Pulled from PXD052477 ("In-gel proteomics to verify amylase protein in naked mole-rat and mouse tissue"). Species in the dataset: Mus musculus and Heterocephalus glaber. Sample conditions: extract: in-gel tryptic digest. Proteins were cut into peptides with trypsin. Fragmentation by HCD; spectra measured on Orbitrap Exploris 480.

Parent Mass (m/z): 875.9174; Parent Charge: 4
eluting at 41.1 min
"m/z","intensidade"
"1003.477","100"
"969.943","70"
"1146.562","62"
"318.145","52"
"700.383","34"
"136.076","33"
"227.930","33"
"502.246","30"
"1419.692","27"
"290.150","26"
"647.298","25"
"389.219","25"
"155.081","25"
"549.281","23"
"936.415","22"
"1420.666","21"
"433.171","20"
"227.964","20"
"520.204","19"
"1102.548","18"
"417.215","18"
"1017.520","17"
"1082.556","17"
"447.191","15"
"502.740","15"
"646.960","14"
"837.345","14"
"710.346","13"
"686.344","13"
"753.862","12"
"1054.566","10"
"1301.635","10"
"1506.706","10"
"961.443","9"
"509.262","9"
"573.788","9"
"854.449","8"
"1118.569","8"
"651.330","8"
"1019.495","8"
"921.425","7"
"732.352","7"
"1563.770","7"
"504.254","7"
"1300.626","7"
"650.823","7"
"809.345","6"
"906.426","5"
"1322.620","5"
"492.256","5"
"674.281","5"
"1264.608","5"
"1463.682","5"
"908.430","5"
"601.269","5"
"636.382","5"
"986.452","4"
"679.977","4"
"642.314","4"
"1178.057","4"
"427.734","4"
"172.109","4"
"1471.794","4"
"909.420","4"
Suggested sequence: M[Oxidation]LSRPVPGYEPGYVPGYDSPGYVPGYHGPGYR
Conf.: almost certain
Modified residues: oxidation on M1 | Share of listed intensity explained: 76% | Observed mass: 3499.640 Da | Cleavage: one end was not made by the enzyme | Residues the ladder does not order: M1-R4, P5-V6, P7-G8, P11-G12, G16-D18, G21-Y22, G25-Y26, P29-R32
Matched peaks:
m/z 1003.477: y9
m/z 969.943: y18^2
m/z 1146.562: b10
m/z 318.145: int PGY
m/z 700.383: b6
m/z 136.076: imm(Y)
m/z 502.246: y9^2
m/z 1419.692: y13
m/z 647.298: y18^3+i
m/z 155.081: int PG
m/z 549.281: y5
m/z 433.171: int PGYD
m/z 520.204: int PGYDS
m/z 1102.548: y10
m/z 417.215: int VPGY
m/z 1017.520: b9
m/z 447.191: int PGYE
m/z 646.960: y18^3
m/z 710.346: y13^2
m/z 686.344: y6
m/z 753.862: y14^2
m/z 1301.635: b12+i
m/z 1506.706: y14
m/z 961.443: y18-NH3^2
m/z 509.262: b9^2
m/z 573.788: b10^2
m/z 854.449: b8
m/z 1118.569: a10
m/z 651.330: b12^2+i
m/z 1019.495: y19^2
m/z 921.425: y17^2
m/z 732.352: b13^2
m/z 504.254: b4
m/z 1300.626: b12
m/z 650.823: b12^2
m/z 906.426: y8
m/z 1322.620: y12
m/z 492.256: y4
m/z 1463.682: b13
m/z 636.382: b6-CH4SO
m/z 986.452: y9-NH3
m/z 679.977: y19^3
m/z 642.314: b12-NH3^2
m/z 1178.057: y22^2
m/z 427.734: b8^2